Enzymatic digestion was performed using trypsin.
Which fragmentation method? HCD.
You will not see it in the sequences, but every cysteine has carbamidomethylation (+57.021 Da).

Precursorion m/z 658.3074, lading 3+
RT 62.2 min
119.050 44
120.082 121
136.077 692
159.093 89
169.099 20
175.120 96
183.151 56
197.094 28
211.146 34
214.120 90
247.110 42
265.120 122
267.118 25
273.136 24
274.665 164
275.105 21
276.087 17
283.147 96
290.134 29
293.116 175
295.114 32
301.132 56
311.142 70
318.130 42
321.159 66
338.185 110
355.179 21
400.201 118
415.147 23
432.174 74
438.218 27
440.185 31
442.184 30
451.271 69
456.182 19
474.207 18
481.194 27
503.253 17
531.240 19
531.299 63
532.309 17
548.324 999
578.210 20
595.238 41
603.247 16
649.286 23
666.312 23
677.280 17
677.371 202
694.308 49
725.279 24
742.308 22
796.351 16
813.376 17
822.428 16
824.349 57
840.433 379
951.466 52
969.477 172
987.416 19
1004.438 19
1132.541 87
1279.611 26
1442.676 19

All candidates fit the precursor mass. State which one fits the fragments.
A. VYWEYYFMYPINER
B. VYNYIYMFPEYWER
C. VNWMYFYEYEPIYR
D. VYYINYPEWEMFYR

C

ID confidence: secure, 99%
Interpreted peaks:
  548.324 y(4)
  136.077 imm. Y
  840.433 y(6)
  677.371 y(5)
  293.116 int YE
  969.477 y(7)
  274.665 y(4)(2+)
  265.120 int YE-CO
  120.082 imm. F
  400.201 b(3)
  338.185 y(2)
  175.120 y(1)
  283.147 int YF-CO
  214.120 b(2)
  159.093 imm. W
  1132.541 y(8)
  432.174 int NWM
  311.142 int YF
  451.271 y(3)
  321.159 y(2)-NH3
  531.299 y(4)-NH3
  824.349 b(6)-NH3
  183.151 int PI-CO
  301.132 int NW
  951.466 y(7)-H2O
  694.308 b(5)
  318.130 int WM
  595.238 int NWMY
  211.146 int PI
  295.114 int MY
  440.185 int FYE
  442.184 int MYF
  290.134 int WM-CO
  197.094 b(2)-NH3
  481.194 int WMY
  1279.611 y(9)
  267.118 int MY-CO
  273.136 int NW-CO
  666.312 a(5)
  275.105 int YE-H2O
  1442.676 y(10)
  531.240 b(4)
  456.182 int YEY
  987.416 b(7)-NH3
  1004.438 b(7)
  474.207 int YFY
  503.253 int YEPI
  677.280 b(5)-NH3
  822.428 y(6)-H2O
  603.247 int YFYE